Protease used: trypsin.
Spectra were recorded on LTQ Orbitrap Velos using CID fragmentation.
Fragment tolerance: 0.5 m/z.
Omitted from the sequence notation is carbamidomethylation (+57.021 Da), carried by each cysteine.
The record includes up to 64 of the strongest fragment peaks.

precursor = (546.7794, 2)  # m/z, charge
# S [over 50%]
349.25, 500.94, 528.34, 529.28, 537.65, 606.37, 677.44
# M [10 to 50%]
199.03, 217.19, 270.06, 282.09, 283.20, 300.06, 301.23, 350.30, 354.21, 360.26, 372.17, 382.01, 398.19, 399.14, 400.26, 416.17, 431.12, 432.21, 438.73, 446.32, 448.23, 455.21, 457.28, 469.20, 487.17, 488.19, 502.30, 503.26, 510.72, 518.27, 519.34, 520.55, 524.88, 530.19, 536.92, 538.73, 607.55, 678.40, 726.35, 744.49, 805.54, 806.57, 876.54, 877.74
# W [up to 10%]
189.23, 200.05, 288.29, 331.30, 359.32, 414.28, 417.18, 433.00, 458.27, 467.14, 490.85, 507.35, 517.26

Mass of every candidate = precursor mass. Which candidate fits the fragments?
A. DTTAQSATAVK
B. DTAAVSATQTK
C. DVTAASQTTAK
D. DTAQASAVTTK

D. The counts of b and y ions that match are 5 for A, 7 for B, 1 for C and 13 for D.

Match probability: 0.99
Fragment assignments: [(349.25, "y3 +TTK"), (448.23, "y4 +V"), (519.34, "y5 +A"), (606.37, "y6 +S"), (677.44, "y7 +A"), (805.54, "y8 +Q"), (876.54, "y9 +A"), (438.73, "y9^2"), (217.19, "b2 +DT"), (288.29, "b3 +A"), (416.17, "b4 +Q"), (487.17, "b5 +A"), (744.49, "b8 +SAV"), (502.30, "y5-NH3"), (199.03, "b2-H2O"), (270.06, "b3-H2O"), (398.19, "b4-H2O"), (399.14, "b4-NH3"), (469.20, "b5-H2O"), (726.35, "b8-H2O"), (537.65, "p-H2O^2"), (350.30, "y3+i"), (488.19, "b5+i"), (607.55, "y6+i"), (678.40, "y7+i"), (806.57, "y8+i"), (877.74, "y9+i")]